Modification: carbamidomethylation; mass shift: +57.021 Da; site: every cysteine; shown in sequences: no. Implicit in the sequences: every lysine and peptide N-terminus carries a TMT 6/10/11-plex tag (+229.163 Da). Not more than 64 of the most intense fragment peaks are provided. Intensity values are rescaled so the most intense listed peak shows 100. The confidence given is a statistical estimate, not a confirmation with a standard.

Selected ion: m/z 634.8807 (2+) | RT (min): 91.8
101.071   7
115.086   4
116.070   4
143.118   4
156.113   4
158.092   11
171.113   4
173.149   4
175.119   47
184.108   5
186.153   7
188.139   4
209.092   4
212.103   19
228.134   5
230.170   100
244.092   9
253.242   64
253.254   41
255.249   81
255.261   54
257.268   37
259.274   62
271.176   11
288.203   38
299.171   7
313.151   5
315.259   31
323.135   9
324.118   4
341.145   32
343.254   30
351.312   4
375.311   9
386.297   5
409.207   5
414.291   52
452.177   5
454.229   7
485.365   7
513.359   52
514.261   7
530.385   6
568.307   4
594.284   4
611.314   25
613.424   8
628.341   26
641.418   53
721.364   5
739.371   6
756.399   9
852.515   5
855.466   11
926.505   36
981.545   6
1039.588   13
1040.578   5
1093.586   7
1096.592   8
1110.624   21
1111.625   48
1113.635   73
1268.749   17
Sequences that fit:
- IAVQPNELR	99%
Modifications: only the fixed ones | Calculated mass: 1267.7451 Da | Mass error: +1.4 ppm | Protein's organism: Mytilus galloprovincialis | Peptide ends: one end was not made by the enzyme
Annotated peaks: 175.119 = y1+, 288.203 = y2+, 628.341 = y5+, 756.399 = y6+, 855.466 = y7+, 926.505 = y8+, 343.254 = b1+, 414.291 = b2+, 513.359 = b3+, 641.418 = b4+, 852.515 = b6+, 158.092 = y1-NH3+, 271.176 = y2-NH3+, 514.261 = y4-NH3+, 611.314 = y5-NH3+, 739.371 = y6-NH3+, 315.259 = a1+, 386.297 = a2+, 485.365 = a3+, 613.424 = a4+, 1268.749 = prec+, 299.171 = internal AVQ, 323.135 = internal PNE-H2O, 341.145 = internal PNE, 454.229 = internal PNEL, 101.071 = imm. Q, 230.170 = whole tag

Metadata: This one is from Mytilus galloprovincialis. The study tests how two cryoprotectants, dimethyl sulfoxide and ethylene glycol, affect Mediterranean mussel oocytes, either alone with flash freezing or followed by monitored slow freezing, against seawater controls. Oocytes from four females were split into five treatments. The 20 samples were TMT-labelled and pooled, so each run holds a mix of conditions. Sample conditions: material: oocytes; multiplexed conditions: seawater control, DMSO 1.5 M, ethylene glycol 1.5 M, each cryoprotectant with flash freezing or monitored slow freezing; fraction: 4. Peptides were generated by digestion with trypsin. The measurements were made on LTQ Orbitrap Elite.